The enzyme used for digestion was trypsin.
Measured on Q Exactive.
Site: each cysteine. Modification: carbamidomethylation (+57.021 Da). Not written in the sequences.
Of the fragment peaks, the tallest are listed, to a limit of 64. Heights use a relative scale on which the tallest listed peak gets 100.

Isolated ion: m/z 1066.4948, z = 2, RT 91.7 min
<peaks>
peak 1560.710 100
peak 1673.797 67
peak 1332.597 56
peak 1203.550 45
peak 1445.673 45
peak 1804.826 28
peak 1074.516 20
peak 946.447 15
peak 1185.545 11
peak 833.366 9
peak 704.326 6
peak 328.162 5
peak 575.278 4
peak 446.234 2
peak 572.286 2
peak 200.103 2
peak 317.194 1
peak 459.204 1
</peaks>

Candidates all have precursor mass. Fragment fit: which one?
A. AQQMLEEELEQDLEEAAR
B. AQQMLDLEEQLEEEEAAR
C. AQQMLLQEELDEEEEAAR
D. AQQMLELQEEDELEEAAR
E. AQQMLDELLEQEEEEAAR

B: AQQMLDLEEQLEEEEAAR. b and y ions matched in the spectrum: 10 for A, 17 for B, 12 for C, 10 for D and 14 for E.

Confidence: near certain
Ion assignments:
200.103  b2
317.194  y3
328.162  b3
446.234  y4
459.204  b4
572.286  b5
575.278  y5
704.326  y6
833.366  y7
946.447  y8
1074.516  y9
1185.545  y10-H2O
1203.550  y10
1332.597  y11
1445.673  y12
1560.710  y13
1673.797  y14
1804.826  y15